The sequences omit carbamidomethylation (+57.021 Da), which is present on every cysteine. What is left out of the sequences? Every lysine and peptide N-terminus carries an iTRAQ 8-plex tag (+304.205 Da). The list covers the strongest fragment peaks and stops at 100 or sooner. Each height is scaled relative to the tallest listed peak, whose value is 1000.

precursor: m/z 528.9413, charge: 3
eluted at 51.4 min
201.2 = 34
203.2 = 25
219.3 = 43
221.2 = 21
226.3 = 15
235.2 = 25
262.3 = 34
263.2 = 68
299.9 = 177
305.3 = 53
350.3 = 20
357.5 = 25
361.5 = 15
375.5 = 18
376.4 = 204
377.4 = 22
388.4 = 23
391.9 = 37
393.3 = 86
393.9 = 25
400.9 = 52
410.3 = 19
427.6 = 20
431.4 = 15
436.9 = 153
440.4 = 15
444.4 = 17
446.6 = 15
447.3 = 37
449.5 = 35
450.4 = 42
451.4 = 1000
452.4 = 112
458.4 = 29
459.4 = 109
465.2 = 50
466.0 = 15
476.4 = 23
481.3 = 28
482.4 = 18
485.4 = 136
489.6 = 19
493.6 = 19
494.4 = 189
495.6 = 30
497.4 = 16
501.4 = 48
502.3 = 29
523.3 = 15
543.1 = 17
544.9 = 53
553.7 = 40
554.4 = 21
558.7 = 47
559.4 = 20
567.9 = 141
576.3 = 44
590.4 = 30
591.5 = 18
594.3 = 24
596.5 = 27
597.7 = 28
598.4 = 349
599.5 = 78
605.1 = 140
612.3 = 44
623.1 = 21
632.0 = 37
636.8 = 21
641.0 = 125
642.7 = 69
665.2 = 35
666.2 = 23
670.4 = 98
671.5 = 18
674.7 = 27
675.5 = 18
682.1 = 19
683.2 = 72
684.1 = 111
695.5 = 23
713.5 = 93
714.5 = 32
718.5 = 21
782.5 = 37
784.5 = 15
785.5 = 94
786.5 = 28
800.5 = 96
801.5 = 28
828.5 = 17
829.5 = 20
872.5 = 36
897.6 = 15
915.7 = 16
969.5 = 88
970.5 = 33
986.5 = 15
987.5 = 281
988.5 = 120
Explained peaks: {"y1 +K": 451.4, "y2 +F": 598.4, "y2++": 299.9, "y3 +D": 713.5, "y4 +S": 800.5, "y4++": 400.9, "y5++ +D": 458.4, "b1 +A": 376.4, "b3 +M(+15.99)F": 670.4, "b4 +D": 785.5, "b4++": 393.3, "b5 +S": 872.5, "b5++": 436.9, "b6 +D": 987.5, "b6++": 494.4, "b7++ +F": 567.9, "y3-H2O": 695.5, "b6-H2O": 969.5, "b6-H2O++": 485.4, "b1 13C": 377.4, "y1 13C": 452.4, "y2 13C": 599.5, "b3 13C": 671.5, "y3 13C": 714.5, "b4 13C": 786.5, "y4 13C": 801.5, "b6-H2O 13C": 970.5, "b6 13C": 988.5}
Interpretation: AM(+15.99)FDSDFK [0.99]
Mods: oxidation on M2; Theoretical neutral mass: 1583.8115 Da; Precursor error: -5.9 ppm; Matched intensity: 61%; Bonds covered: 6 of 7; Neutral mass: 1583.802 Da

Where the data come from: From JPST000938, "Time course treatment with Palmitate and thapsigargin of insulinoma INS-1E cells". The analysed material came from Rattus rattus. Conditions of this sample: material: INS-1E insulinoma cells; strain: INS-1E. Digestion of the proteins employed trypsin. Instrument: LTQ Orbitrap Velos, CID. Fragment m/z values are accurate only to about 0.5.